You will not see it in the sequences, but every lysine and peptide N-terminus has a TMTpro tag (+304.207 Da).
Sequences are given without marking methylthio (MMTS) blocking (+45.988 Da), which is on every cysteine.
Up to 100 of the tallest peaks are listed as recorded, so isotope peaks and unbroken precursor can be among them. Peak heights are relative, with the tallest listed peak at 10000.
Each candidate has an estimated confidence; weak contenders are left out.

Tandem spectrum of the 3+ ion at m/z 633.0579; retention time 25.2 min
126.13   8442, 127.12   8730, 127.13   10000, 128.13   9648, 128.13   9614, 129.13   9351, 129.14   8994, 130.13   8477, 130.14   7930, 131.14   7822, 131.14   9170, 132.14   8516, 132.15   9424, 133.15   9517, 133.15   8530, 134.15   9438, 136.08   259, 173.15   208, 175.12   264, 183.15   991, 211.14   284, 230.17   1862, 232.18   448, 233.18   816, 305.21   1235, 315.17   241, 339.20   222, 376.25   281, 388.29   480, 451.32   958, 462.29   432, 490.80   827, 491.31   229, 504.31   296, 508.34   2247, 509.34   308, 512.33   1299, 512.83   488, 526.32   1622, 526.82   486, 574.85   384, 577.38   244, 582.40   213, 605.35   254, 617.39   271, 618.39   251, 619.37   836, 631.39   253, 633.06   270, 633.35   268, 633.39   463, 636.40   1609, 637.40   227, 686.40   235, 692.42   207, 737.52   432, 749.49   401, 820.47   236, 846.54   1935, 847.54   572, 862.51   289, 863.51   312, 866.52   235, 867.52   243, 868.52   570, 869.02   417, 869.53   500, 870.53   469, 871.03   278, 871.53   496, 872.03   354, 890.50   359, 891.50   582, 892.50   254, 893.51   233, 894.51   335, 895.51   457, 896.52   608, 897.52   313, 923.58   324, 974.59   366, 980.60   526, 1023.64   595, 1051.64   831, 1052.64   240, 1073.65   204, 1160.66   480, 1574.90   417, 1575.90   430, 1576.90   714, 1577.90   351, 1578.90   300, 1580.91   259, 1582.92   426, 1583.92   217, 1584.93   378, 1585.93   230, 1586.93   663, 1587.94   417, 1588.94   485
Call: KGEGAPIQGK
Estimated probability: 99%
Precursor error: -5.0 ppm
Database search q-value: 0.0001
Organism: Homo sapiens
Neutral mass: 1896.152 Da
Residues whose order the peaks leave open: G2-E3
Annotation: 127.13 [reporter ion], 128.13 [reporter ion], 128.13 [reporter ion], 133.15 [reporter ion], 134.15 [reporter ion], 132.15 [reporter ion], 129.13 [reporter ion], 131.14 [reporter ion], 129.14 [reporter ion], 127.12 [reporter ion], 133.15 [reporter ion], 132.14 [reporter ion], 130.13 [reporter ion], 126.13 [reporter ion], 130.14 [reporter ion], 131.14 [reporter ion], 508.34 [y2], 846.54 [y5], 526.32 [b5 2+], 636.40 [y3], 305.21 [tag ion], 451.32 [y1], 619.37 [y3-NH3], 1051.64 [b5], 490.80 [b4 2+], 1023.64 [a5], 847.54 [y5 isotope], 980.60 [b4], 526.82 [b5 2+ isotope], 1160.66 [y9], 633.39 [p 3+ isotope], 462.29 [b3 2+], 737.52 [b1], 749.49 [y4], 574.85 [b6 2+], 974.59 [y7], 923.58 [b3], 509.34 [y2 isotope], 633.06 [p 3+], 631.39 [b7 2+], 618.39 [y3-H2O], 1052.64 [b5 isotope], 491.31 [b4 2+ isotope], 637.40 [y3 isotope], 339.20 [internal PIQ]

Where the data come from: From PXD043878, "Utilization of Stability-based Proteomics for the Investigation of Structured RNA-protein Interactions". Origin (species): Homo sapiens. The sample: strain: LNCaP; material: nuclear lysate. The proteins underwent trypsin digestion. Recorded with HCD fragmentation (instrument: Orbitrap Exploris 480).